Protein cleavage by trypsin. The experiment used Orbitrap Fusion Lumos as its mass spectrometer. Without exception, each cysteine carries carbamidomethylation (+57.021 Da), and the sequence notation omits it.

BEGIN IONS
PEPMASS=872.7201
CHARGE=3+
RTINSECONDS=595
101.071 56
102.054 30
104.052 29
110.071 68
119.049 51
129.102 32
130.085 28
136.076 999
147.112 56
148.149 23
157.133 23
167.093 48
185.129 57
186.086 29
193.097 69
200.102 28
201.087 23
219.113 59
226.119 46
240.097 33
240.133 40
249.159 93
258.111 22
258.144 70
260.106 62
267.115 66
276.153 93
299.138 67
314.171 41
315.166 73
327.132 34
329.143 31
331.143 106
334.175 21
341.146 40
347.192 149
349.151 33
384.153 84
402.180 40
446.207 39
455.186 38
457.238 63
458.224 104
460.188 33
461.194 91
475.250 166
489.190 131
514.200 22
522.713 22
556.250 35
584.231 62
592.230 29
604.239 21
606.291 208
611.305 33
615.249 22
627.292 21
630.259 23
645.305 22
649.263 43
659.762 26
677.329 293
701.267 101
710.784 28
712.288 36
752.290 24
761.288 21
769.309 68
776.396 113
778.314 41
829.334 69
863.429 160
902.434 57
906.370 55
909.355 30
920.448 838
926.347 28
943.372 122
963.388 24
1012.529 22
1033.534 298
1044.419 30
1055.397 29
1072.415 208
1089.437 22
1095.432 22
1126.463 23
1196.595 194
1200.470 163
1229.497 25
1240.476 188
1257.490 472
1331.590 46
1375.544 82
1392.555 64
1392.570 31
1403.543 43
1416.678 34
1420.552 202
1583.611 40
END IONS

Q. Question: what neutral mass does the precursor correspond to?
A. The expression (m/z − 1.00728) × 3 evaluates to 2615.138 Da.

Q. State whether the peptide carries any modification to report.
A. Nope.

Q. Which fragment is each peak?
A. {"imm. Q": 101.071, "imm. E": 102.054, "imm. M": 104.052, "imm. H": 110.071, "y(1)-H2O": 129.102, "y(1)-NH3": 130.085, "imm. Y": 136.076, "y(1)": 147.112, "internal-QG": 186.086, "internal-QA": 200.102, "internal-AE": 201.087, "y(2)-H2O": 258.144, "internal-MQ": 260.106, "a(2)": 267.115, "y(2)": 276.153, "internal-YY-CO": 299.138, "internal-GSVA": 315.166, "internal-YY": 327.132, "internal-QAE": 329.143, "internal-AMQ": 331.143, "internal-YLG": 334.175, "internal-PDQ": 341.146, "y(3)": 347.192, "internal-QGY": 349.151, "internal-GYY": 384.153, "internal-AMQA": 402.180, "internal-PDQN": 455.186, "y(4)-H2O": 457.238, "y(4)-NH3": 458.224, "internal-MQAE": 460.188, "a(4)": 461.194, "y(4)": 475.250, "b(4)": 489.190, "internal-PDQNE": 584.231, "b(10)-NH3 2+": 592.230, "y(5)": 606.291, "y(6)": 677.329, "b(6)": 701.267, "b(12) 2+": 710.784, "internal-PDQNEQ": 712.288, "y(7)": 776.396, "b(7)": 829.334, "y(8)": 863.429, "y(9)-H2O": 902.434, "y(9)": 920.448, "b(8)-NH3": 926.347, "b(8)": 943.372, "y(10)": 1033.534, "a(9)": 1044.419, "b(9)-NH3": 1055.397, "b(9)": 1072.415, "y(11)": 1196.595, "b(10)": 1200.470, "a(11)": 1229.497, "b(11)-NH3": 1240.476, "b(11)": 1257.490, "a(12)": 1392.555, "b(12)-NH3": 1403.543, "y(13)": 1416.678, "b(12)": 1420.552, "b(13)": 1583.611}

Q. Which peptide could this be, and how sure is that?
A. YMGHPDQNEQGYYLGSVAMQAEK, near certain

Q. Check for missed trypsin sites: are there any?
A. No site was missed.

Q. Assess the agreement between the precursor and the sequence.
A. The computed m/z is 872.7213; the error is therefore -1.4 ppm.

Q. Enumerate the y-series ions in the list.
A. y1, y2, y3, y4, y5, y6, y7, y8, y9, y10, y11 and y13.

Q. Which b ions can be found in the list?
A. b4, b6, b7, b8, b9, b10, b11, b12 and b13.